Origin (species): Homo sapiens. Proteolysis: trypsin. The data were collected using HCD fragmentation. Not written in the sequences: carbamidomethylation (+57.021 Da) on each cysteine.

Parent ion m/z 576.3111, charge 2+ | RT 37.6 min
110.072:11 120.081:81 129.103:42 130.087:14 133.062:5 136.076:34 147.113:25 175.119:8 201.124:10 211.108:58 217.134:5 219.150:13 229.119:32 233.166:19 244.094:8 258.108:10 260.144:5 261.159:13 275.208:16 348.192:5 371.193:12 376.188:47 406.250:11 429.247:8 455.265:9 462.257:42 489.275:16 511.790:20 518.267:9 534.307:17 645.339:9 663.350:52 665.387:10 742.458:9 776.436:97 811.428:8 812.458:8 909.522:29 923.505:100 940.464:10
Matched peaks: 120.081 imm F, 129.103 y1-H2O, 130.087 y1-NH3, 147.113 y1, 201.124 a2, 211.108 b2-H2O, 229.119 b2, 233.166 internal-FL-CO, 258.108 internal-EQ, 260.144 internal-MK, 261.159 internal-FL, 275.208 y2, 348.192 a3, 371.193 internal-LEQ, 376.188 b3, 406.250 y3, 462.257 y7^2+, 489.275 b4, 511.790 y8^2+, 534.307 y4, 645.339 y5-H2O, 663.350 y5, 776.436 y6, 923.505 y7
Best match: [+42.0106]-SVFLEQMKK
Estimated probability: 99%
Lower-ranked matches: nothing close
Modified residues: acetylation on the N-terminus | Chemical formula: C52H86N12O15S | Calculated mass: 1150.6056 Da | Bonds covered: 8 of 8 | Observed mass: 1150.608 Da | Residues whose order the peaks leave open: none